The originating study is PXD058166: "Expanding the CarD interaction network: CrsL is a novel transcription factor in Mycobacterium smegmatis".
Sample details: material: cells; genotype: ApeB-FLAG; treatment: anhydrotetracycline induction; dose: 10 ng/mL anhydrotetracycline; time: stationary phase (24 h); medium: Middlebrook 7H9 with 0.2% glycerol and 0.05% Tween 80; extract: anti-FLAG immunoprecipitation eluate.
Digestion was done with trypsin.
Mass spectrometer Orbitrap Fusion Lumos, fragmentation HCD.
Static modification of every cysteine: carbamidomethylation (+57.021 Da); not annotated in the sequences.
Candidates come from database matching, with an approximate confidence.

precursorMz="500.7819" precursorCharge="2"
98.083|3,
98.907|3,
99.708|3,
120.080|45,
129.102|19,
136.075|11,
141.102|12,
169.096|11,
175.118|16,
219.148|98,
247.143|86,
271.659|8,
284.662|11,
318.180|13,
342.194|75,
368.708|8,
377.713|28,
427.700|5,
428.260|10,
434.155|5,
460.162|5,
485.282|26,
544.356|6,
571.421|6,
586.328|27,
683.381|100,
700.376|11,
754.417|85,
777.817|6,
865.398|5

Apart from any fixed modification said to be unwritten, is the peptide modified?
The answer is no.

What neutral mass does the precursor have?
Multiplying (m/z − 1.00728) by 2 gives a neutral mass of 999.549 Da.

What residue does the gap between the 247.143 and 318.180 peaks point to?
Gap 71.037: alanine (A), residue mass 71.037.

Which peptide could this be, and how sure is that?
* FVAPTGPGVR - 0.99

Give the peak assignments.
683.381: y7, 219.148: a2, 247.143: b2, 754.417: y8, 342.194: y7++, 120.080: F immonium, 377.713: y8++, 586.328: y6, 485.282: y5, 175.118: y1, 318.180: b3, 141.102: AP-CO internal, 284.662: y6-H2O++, 169.096: AP internal, 428.260: y4, 368.708: y8-H2O++

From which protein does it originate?
Biotin-dependent acyl-coenzyme A carboxylase alpha3 subunit (accA3, I7G6G9), residues 364 to 373.

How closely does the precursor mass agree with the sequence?
Calculated m/z 500.7824 implies an error of -0.9 ppm.